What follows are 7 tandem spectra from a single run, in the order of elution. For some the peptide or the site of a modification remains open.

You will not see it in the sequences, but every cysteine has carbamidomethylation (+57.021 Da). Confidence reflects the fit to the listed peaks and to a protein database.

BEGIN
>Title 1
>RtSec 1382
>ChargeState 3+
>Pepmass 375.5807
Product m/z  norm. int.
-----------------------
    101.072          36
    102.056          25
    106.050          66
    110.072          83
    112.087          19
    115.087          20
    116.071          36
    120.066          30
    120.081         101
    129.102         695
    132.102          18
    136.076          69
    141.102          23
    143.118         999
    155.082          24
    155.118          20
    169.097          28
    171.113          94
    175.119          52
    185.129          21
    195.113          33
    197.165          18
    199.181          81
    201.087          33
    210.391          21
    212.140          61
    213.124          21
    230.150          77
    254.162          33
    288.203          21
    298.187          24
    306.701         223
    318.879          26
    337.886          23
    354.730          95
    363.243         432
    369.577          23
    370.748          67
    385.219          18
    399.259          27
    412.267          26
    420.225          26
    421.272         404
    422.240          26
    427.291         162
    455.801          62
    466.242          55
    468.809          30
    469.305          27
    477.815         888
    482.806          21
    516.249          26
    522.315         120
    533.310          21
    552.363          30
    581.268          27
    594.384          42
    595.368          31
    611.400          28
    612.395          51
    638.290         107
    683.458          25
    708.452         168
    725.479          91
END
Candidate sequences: not identified

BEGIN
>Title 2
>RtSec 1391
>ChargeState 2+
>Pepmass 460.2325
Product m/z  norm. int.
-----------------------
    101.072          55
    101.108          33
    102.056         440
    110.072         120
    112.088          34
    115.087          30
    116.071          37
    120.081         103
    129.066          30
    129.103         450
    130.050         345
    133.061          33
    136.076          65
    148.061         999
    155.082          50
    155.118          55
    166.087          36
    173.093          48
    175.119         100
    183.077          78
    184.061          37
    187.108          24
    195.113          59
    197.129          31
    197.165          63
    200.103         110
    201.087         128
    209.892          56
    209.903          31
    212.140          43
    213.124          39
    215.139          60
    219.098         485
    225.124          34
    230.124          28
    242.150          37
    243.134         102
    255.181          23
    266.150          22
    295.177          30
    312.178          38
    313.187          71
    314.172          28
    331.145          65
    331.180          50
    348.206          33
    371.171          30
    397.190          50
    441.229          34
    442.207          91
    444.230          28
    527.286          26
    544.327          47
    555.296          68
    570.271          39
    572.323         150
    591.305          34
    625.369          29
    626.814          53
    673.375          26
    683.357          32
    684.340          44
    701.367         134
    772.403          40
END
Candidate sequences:
  KMAQLEAE (confidence 0.90)
Order not fixed by the main ion series: K1-A3
Marked peaks:
101.072,immonium Q
101.108,a1
102.056,immonium E
130.050,y1-18
148.061,y1
200.103,internal-AQ
201.087,y2-18
215.139,internal-LE-28
219.098,y2
225.124,internal-LE-18
230.124,b4^2
242.150,internal-QL
243.134,internal-LE
313.187,internal-AQL
314.172,internal-LEA
331.145,internal-MAQ
331.180,b3
441.229,b4-18
444.230,internal-MAQL
544.327,a5
555.296,b5-17
572.323,b5
673.375,a6
683.357,b6-18
684.340,b6-17
701.367,b6
772.403,b7

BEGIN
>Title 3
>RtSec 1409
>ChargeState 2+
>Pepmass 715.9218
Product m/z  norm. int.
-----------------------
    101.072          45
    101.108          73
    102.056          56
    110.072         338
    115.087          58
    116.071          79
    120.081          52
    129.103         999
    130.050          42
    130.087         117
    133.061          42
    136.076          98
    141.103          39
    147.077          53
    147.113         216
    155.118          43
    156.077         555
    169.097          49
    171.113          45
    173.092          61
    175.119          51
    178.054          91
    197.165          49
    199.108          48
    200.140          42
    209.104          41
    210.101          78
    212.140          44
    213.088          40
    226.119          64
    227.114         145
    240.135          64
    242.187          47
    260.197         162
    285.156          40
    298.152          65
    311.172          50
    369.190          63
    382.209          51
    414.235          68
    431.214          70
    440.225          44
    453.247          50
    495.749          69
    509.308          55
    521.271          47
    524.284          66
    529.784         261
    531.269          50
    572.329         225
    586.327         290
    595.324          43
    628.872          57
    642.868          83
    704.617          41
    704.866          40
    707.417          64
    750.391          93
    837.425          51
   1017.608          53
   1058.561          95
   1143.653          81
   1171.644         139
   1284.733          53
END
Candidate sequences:
  KLGDTRATTNIIK (confidence 0.90)
From protein: H15 domain-containing protein (A0A1I8J307)
Order not fixed by the main ion series: K1-L2, G3-D4, T5-N10
Marked peaks:
101.108,a1
129.103,y1-18
130.087,y1-17
147.113,y1
242.187,b2
260.197,y2
414.235,b4
509.308,y9^2
521.271,b10-17^2
529.784,b10^2
586.327,b11^2
642.868,b12^2
1017.608,y9
1058.561,b10
1143.653,a11
1171.644,b11
1284.733,b12

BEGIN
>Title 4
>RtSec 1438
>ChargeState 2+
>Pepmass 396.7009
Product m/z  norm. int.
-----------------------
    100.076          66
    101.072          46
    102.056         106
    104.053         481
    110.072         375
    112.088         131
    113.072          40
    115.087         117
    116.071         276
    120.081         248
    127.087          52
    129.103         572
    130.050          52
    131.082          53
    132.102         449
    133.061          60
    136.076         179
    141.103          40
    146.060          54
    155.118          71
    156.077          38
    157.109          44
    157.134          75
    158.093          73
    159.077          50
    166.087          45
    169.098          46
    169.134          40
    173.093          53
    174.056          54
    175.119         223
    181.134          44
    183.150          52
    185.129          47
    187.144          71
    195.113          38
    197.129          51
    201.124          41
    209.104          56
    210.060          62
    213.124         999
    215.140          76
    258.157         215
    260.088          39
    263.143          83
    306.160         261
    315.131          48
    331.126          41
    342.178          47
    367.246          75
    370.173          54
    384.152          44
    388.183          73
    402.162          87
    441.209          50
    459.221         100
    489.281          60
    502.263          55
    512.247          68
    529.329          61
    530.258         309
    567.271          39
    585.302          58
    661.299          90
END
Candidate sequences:
  KSGDAAMI (confidence 0.85)
Order not fixed by the main ion series: K1-D4
Marked peaks:
104.053,immonium M
132.102,y1
260.088,internal-SGD
263.143,y2
315.131,internal-GDAA
331.126,internal-SGDA
370.173,b4-18
388.183,b4
441.209,b5-18
459.221,b5
502.263,a6
512.247,b6-18
530.258,b6
661.299,b7

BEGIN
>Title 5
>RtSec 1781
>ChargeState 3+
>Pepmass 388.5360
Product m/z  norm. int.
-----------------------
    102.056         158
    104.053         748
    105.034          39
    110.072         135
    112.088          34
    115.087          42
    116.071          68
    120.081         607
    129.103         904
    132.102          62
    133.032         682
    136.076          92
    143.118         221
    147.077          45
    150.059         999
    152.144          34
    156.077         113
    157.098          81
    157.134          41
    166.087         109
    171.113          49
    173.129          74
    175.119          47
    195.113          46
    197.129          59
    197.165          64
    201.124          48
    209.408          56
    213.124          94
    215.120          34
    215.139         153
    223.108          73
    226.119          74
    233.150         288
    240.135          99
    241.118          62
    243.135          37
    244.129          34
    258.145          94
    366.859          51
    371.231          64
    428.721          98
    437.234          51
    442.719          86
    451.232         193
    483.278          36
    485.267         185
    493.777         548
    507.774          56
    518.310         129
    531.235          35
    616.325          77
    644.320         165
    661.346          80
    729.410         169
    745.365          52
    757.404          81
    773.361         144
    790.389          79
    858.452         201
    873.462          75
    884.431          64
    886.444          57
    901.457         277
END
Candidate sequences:
  KEIERMGGLM (confidence 0.90)
Order not fixed by the main ion series: K1-E2, E4-G8
Marked peaks:
102.056,immonium E
104.053,immonium M
112.088,immonium R-17
150.059,y1
240.135,b2-18
241.118,b2-17
258.145,b2
371.231,b3
442.719,b8-17^2
451.232,b8^2
507.774,b9^2
873.462,a8
884.431,b8-17
901.457,b8

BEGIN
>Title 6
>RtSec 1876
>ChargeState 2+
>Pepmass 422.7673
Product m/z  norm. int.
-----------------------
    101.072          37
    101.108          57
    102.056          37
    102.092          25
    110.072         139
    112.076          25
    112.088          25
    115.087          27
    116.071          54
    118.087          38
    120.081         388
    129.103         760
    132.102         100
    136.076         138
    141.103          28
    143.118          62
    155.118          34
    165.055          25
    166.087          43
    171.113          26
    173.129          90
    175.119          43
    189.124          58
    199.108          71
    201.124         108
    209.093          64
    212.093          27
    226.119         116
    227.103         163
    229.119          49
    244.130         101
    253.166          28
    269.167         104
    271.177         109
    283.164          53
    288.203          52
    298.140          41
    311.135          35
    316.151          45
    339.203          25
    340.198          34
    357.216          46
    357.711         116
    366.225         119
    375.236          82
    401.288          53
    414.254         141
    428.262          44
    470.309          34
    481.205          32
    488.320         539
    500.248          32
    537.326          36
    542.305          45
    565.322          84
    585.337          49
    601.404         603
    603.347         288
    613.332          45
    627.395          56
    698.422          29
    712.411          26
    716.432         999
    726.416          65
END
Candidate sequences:
  KDISIRL (confidence 0.99)
Order not fixed by the main ion series: none
Marked peaks:
101.108,a1
112.088,immonium R-17
132.102,y1
173.129,internal-IS-28
201.124,internal-IS
226.119,b2-18
227.103,b2-17
229.119,internal-DI
244.130,b2
271.177,y2-17
288.203,y2
298.140,internal-DIS-18
316.151,internal-DIS
339.203,b3-18
357.216,b3
401.288,y3
414.254,prec-17^2
470.309,y4-18
488.320,y4
601.404,y5
698.422,y6-18
716.432,y6

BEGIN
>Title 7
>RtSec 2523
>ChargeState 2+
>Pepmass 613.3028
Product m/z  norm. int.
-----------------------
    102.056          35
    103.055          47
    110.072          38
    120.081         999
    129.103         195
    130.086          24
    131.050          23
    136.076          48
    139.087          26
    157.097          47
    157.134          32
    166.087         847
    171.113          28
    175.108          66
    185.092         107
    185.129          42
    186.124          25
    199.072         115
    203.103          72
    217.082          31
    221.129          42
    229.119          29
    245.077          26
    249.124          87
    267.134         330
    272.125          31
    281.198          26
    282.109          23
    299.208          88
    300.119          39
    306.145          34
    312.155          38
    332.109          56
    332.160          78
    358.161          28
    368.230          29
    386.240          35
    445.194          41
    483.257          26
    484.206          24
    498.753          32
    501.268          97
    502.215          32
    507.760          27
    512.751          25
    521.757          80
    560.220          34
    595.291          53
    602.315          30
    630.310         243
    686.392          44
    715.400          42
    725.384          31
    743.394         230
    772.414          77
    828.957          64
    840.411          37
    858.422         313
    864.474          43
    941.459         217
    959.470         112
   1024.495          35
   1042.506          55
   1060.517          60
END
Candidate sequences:
  KKEEDSELTF (confidence 0.90)
Order not fixed by the main ion series: K1-E3, E4-D5, S6-L8
Marked peaks:
102.056,immonium E
120.081,immonium F
166.087,y1
199.072,internal-SE-18
217.082,internal-SE
245.077,internal-ED
249.124,y2-18
267.134,y2
332.109,internal-EDS
368.230,b3-18
386.240,b3
445.194,internal-DSEL
502.215,internal-KEED
521.757,b9-18^2
602.315,a5
630.310,b5
941.459,b8-18
959.470,b8
1042.506,b9-18
1060.517,b9

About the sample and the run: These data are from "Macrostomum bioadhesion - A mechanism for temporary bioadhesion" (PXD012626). Species: Macrostomum lignano. Sample details: strain: DV1; material: tail tissue; extract: deglycosylated. Enzyme: Lys-N. Data were collected with HCD fragmentation on Q Exactive.